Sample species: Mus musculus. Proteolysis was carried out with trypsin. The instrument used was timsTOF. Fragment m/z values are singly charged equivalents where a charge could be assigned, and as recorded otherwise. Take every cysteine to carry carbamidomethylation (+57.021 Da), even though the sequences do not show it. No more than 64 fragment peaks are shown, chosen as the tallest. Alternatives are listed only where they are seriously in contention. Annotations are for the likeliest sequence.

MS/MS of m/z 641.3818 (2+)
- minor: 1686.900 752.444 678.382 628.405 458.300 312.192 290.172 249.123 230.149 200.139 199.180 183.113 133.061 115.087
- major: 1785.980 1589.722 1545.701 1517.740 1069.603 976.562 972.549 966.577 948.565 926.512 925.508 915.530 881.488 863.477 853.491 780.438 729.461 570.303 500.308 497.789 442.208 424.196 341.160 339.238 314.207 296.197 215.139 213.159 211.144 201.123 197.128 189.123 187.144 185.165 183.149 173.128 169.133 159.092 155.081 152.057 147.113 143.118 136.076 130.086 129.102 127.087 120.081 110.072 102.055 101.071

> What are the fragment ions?
mz,ion
189.123,y2 +IG
290.172,y3 +T
500.308,y5 +PI
628.405,y6 +K
915.530,y8 +WT
972.549,y9 +G
1069.603,y10 +P
213.159,b2 +LV
185.165,a2
312.192,internal-PIT
339.238,internal-KPI
341.160,internal-PGW
442.208,internal-PGWT
570.303,internal-PGWTK
159.092,Imm-W

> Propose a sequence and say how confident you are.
{"LVPGWTKPITIG": "confident"}